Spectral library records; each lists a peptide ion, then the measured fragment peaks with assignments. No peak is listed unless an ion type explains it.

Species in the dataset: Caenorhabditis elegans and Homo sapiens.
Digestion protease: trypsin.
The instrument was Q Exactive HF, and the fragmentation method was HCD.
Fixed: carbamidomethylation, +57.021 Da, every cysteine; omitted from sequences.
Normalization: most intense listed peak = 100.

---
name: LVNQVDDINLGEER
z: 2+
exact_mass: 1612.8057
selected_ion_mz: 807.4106
Mz: [112.0873, 158.0928, 175.1195, 185.1652, 213.1602, 304.1612, 342.1761, 455.2619, 490.2257, 603.3110, 830.4376, 945.4645, 1060.4932, 1159.5642, 1401.6714]
relInt: [13, 16, 96, 100, 66, 28, 22, 13, 26, 16, 26, 25, 98, 59, 15]
label: ["Imm-R-NH3", "y1-NH3", "y1", "a2", "b2", "y2", "internal-VNQ", "b4", "y4", "y5", "y7", "y8", "y9", "y10", "y12"]
Est. probability: 99%

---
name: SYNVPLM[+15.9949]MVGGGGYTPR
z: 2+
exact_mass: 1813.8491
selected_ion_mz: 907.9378
Mz: [136.0760, 175.1189, 223.1075, 251.1024, 272.1707, 337.1542, 365.1442, 373.2175, 644.3244, 676.3297, 707.3405, 764.3629, 863.4341, 994.4673, 1254.5961, 1287.6512, 1351.6530]
relInt: [59, 45, 54, 50, 22, 20, 66, 13, 19, 18, 12, 37, 27, 26, 12, 100, 44]
label: ["Imm-Y", "y1", "a2", "b2", "y2", "a3", "b3", "y3", "y13-CH4SO++", "y13++", "y7", "y8", "y9", "y10", "y12", "y13-CH4SO", "y13"]
Est. probability: 90%
Competing matches: SYNVPLMM[+15.9949]VGGGGYTPR (10%)

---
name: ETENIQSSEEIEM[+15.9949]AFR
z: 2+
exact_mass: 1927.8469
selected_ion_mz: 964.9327
Mz: [175.1188, 203.1021, 213.0873, 231.0973, 322.1871, 339.1661, 342.1285, 345.1404, 356.1921, 357.1766, 360.1394, 393.2249, 456.1714, 457.1549, 474.1838, 476.2596, 540.2579, 559.2723, 569.2578, 570.2444, 587.2695, 605.3001, 669.3029, 698.3006, 718.3842, 782.3936, 847.4344, 911.4209, 976.4708, 1040.4590, 1063.5033, 1127.5000, 1150.5398, 1196.5178, 1214.5377, 1278.5983, 1324.5858, 1325.5812, 1342.5973, 1391.6785, 1455.6692, 1505.7151, 1569.6992]
relInt: [39, 11, 48, 22, 18, 15, 39, 18, 10, 11, 13, 17, 43, 20, 41, 15, 20, 12, 42, 18, 31, 22, 34, 9, 15, 23, 23, 19, 19, 21, 45, 41, 100, 9, 88, 82, 19, 26, 82, 25, 19, 14, 9]
label: ["y1", "a2", "b2-H2O", "b2", "y2", "internal-ENI-H2O", "b3-H2O", "internal-TEN", "internal-NIQ", "internal-ENI", "b3", "y3", "b4-H2O", "b4-NH3", "b4", "y4-CH4SO", "y4", "a5", "b5-H2O", "b5-NH3", "b5", "y5-CH4SO", "y5", "b6-NH3", "y6-CH4SO", "y6", "y7-CH4SO", "y7", "y8-CH4SO", "y8", "y9-CH4SO", "y9", "y10-CH4SO", "y10-H2O", "y10", "y11-CH4SO", "y11-H2O", "y11-NH3", "y11", "y12-CH4SO", "y12", "y13-CH4SO", "y13"]
Est. probability: 99%

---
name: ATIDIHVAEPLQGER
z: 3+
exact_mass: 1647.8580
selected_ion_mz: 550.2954
Mz: [145.0972, 155.0816, 158.0927, 173.0927, 175.1193, 245.1277, 330.1650, 366.1765, 401.2094, 437.2117, 472.2147, 479.2595, 489.2383, 568.2944, 602.3292, 651.3444, 699.3807, 811.3958, 828.4219, 899.4601, 998.5376, 1135.5793]
relInt: [57, 14, 17, 41, 100, 14, 12, 27, 13, 12, 15, 23, 46, 21, 15, 15, 62, 29, 18, 82, 44, 12]
label: ["a2", "b2-H2O", "y1-NH3", "b2", "y1", "y4++", "internal-TID", "internal-DIH", "b4", "internal-HVAE", "y4-NH3", "internal-IDIH", "y4", "y10++", "y5", "b6", "y6", "y7-NH3", "y7", "y8", "y9", "y10"]
Est. probability: 99%

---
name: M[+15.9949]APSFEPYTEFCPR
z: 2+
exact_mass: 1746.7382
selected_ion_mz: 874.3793
Mz: [136.0757, 141.1022, 155.0812, 157.0973, 158.0926, 167.0816, 169.0968, 175.1190, 185.0920, 191.0850, 199.1073, 207.1125, 219.0795, 227.1025, 233.1278, 235.1073, 249.1228, 252.1343, 255.1453, 261.1233, 272.1720, 277.1181, 314.1499, 316.1325, 332.1617, 362.1700, 364.1491, 385.1526, 403.1643, 432.2016, 461.2028, 491.2153, 532.2231, 535.2440, 579.2722, 708.3115, 765.3384, 798.3129, 809.3600, 972.4261, 1051.4598, 1052.4504, 1069.4783, 1180.5099, 1198.5179, 1345.5841, 1414.6021, 1432.6232, 1511.6666, 1529.6792, 1600.6981]
relInt: [7, 2, 4, 10, 2, 10, 3, 6, 19, 47, 2, 4, 18, 2, 4, 6, 3, 4, 4, 3, 10, 8, 18, 4, 12, 2, 3, 2, 2, 5, 24, 2, 3, 5, 12, 7, 4, 2, 9, 6, 3, 3, 100, 5, 19, 11, 3, 13, 2, 25, 2]
label: ["Imm-Y", "internal-AP-CO", "b2-CH4SO", "internal-PS-CO", "y1-NH3", "internal-PS-H2O", "internal-AP", "y1", "internal-PS", "a2", "internal-EP-CO", "internal-SF-CO", "b2", "internal-EP", "internal-PY-CO", "internal-SF", "internal-FE-CO", "b3-CH4SO", "y2-NH3", "internal-PY", "y2", "internal-FE", "internal-PSF-H2O", "b3", "internal-PSF", "internal-PYT", "internal-SFE", "b4-H2O", "b4", "y3", "internal-PSFE", "internal-EPYT", "b5-H2O", "y8++", "y4", "y5", "y12++", "internal-PYTEFC", "y6", "y7", "y8-H2O", "y8-NH3", "y8", "y9-H2O", "y9", "y10", "y11-H2O", "y11", "y12-H2O", "y12", "y13"]
Est. probability: 99%